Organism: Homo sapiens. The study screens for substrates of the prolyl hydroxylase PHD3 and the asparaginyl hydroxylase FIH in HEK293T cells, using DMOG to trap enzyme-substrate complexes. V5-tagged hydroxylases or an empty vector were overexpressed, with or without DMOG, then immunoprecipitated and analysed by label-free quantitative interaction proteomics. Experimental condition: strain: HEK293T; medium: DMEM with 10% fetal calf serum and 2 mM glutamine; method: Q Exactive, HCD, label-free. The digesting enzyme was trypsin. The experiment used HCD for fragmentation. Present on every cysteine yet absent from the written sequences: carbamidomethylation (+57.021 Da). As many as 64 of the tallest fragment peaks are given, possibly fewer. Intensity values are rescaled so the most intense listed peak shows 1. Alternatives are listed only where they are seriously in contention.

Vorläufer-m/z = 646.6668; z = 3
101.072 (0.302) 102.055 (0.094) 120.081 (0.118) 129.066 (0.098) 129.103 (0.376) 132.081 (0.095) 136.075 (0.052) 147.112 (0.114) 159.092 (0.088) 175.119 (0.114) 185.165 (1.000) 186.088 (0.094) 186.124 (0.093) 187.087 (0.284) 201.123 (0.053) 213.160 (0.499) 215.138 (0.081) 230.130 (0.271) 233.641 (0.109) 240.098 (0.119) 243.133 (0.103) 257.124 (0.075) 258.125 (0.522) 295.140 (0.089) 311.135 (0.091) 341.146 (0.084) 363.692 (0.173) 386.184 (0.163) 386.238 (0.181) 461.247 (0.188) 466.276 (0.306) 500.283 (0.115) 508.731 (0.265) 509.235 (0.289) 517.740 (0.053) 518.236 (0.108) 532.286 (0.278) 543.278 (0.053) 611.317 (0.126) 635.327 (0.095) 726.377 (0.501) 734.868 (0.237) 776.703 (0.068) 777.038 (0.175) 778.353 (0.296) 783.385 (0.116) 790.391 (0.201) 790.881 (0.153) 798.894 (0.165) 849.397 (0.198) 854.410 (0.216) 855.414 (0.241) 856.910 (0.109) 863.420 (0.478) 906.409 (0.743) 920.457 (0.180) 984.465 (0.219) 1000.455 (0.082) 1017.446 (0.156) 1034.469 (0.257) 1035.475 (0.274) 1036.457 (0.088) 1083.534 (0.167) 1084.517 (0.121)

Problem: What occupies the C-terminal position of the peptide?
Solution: Residue: lysine (K).

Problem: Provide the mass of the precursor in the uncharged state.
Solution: It comes to 1936.979 Da, via (m/z − 1.00728) × 3.

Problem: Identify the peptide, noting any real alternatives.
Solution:
* VLEQAEGKVEEPENPAAK - 99%

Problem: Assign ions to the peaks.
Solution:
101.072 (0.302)[Q immonium] 102.055 (0.094)[E immonium] 120.081 (0.118)[?] 129.066 (0.098)[?] 129.103 (0.376)[y1-H2O+] 132.081 (0.095)[?] 136.075 (0.052)[?] 147.112 (0.114)[y1+] 159.092 (0.088)[?] 175.119 (0.114)[?] 185.165 (1.000)[a2+] 186.088 (0.094)[?] 186.124 (0.093)[?] 187.087 (0.284)[?] 201.123 (0.053)[y2-NH3+] 213.160 (0.499)[b2+] 215.138 (0.081)[?] 230.130 (0.271)[?] 233.641 (0.109)[?] 240.098 (0.119)[?] 243.133 (0.103)[?] 257.124 (0.075)[?] 258.125 (0.522)[?] 295.140 (0.089)[?] 311.135 (0.091)[?] 341.146 (0.084)[internal PEN] 363.692 (0.173)[y7++] 386.184 (0.163)[?] 386.238 (0.181)[y4+] 461.247 (0.188)[?] 466.276 (0.306)[?] 500.283 (0.115)[y5+] 508.731 (0.265)[?] 509.235 (0.289)[internal PENPA] 517.740 (0.053)[?] 518.236 (0.108)[?] 532.286 (0.278)[?] 543.278 (0.053)[?] 611.317 (0.126)[y6-H2O+] 635.327 (0.095)[?] 726.377 (0.501)[y7+] 734.868 (0.237)[y14++] 776.703 (0.068)[?] 777.038 (0.175)[?] 778.353 (0.296)[?] 783.385 (0.116)[?] 790.391 (0.201)[y15-NH3++] 790.881 (0.153)[?] 798.894 (0.165)[y15++] 849.397 (0.198)[?] 854.410 (0.216)[y16-H2O++] 855.414 (0.241)[y8+] 856.910 (0.109)[?] 863.420 (0.478)[y16++] 906.409 (0.743)[?] 920.457 (0.180)[?] 984.465 (0.219)[y9+] 1000.455 (0.082)[?] 1017.446 (0.156)[?] 1034.469 (0.257)[?] 1035.475 (0.274)[?] 1036.457 (0.088)[?] 1083.534 (0.167)[y10+] 1084.517 (0.121)[?]